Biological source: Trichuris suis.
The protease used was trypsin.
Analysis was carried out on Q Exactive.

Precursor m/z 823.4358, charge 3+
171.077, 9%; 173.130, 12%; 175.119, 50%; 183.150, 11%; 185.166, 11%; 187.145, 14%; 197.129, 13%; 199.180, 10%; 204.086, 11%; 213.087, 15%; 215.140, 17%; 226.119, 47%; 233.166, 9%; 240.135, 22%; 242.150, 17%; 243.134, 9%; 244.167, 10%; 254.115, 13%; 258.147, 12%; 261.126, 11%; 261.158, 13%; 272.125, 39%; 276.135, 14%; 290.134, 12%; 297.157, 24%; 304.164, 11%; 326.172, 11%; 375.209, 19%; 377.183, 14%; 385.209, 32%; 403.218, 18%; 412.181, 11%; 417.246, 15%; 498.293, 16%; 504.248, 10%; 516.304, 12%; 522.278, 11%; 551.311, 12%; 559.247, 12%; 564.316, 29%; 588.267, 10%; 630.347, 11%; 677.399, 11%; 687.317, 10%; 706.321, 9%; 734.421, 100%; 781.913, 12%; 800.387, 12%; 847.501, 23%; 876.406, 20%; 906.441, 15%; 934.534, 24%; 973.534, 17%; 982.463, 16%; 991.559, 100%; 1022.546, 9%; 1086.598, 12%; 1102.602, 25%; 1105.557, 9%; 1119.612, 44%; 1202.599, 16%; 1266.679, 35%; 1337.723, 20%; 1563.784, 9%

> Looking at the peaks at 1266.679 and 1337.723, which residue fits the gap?
With a residue mass of 71.037, alanine (A) matches the gap of 71.044.

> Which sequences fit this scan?
TSTILQFDPQAFQGSIGLFLER 99%

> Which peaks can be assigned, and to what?
- 171.077: b(2)-18
- 175.119: y(1)
- 187.145: internal-TI-28
- 197.129: internal-TI-18
- 213.087: internal-DP
- 215.140: internal-TI
- 226.119: internal-PQ
- 233.166: internal-LF-28
- 240.135: internal-GSI-18
- 242.150: internal-LQ
- 243.134: internal-LE
- 258.147: internal-GSI
- 261.158: internal-LF
- 272.125: b(3)-18
- 276.135: internal-QF
- 290.134: b(3)
- 297.157: internal-PQA
- 304.164: y(2)
- 385.209: b(4)-18
- 403.218: b(4)
- 412.181: internal-DPQA
- 417.246: y(3)
- 498.293: b(5)-18
- 504.248: internal-LQFD
- 516.304: b(5)
- 551.311: y(10)-18^2+
- 564.316: y(4)
- 677.399: y(5)
- 734.421: y(6)
- 781.913: y(14)^2+
- 847.501: y(7)
- 906.441: b(8)
- 934.534: y(8)
- 973.534: y(9)-18
- 991.559: y(9)
- 1102.602: y(10)-17
- 1119.612: y(10)
- 1202.599: b(11)
- 1266.679: y(11)
- 1337.723: y(12)

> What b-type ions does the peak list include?
b3, b4, b5, b8 and b11.